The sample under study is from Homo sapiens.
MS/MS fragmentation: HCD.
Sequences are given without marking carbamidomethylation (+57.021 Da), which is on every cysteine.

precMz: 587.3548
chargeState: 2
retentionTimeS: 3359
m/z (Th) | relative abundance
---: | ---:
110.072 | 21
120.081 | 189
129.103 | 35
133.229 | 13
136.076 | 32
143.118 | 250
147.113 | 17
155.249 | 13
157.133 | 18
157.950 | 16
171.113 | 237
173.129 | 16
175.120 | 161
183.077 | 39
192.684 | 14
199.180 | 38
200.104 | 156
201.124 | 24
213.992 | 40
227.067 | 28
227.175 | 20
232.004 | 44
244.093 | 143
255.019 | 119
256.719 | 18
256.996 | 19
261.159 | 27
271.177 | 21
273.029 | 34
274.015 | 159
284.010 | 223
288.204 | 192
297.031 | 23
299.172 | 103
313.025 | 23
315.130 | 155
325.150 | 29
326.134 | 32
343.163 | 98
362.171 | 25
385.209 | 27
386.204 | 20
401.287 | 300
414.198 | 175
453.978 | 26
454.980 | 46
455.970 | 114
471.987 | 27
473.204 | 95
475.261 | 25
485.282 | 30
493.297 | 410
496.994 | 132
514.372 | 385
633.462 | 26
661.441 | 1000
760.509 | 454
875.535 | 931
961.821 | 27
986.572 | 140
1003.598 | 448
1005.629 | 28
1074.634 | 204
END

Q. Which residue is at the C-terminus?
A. Arginine, written R.

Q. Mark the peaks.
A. y1 +R at 175.120 | y2 +L at 288.204 | y3 +L at 401.287 | y4 +L at 514.372 | y5 +F at 661.441 | y6 +V at 760.509 | y7 +D at 875.535 | y8 +Q at 1003.598 | y9 +A at 1074.634 | b2 +VA at 171.113 | b3 +Q at 299.172 | b4 +D at 414.198 | y8-NH3 at 986.572 | y8-H2O^2 at 493.297 | a2 at 143.118 | a3 at 271.177 | a4 at 386.204 | internal LL-CO at 199.180 | internal AQ at 200.104 | internal LL at 227.175 | internal QD at 244.093 | internal FL at 261.159 | internal AQD at 315.130 | internal QDV at 343.163 | internal DVF at 362.171 | imm F at 120.081

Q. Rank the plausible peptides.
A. VAQDVFLLLR (near certain)

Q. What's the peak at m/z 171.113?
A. m/z 171.113 is due to b2, that is, the first 2 residues (VA), charge 1+.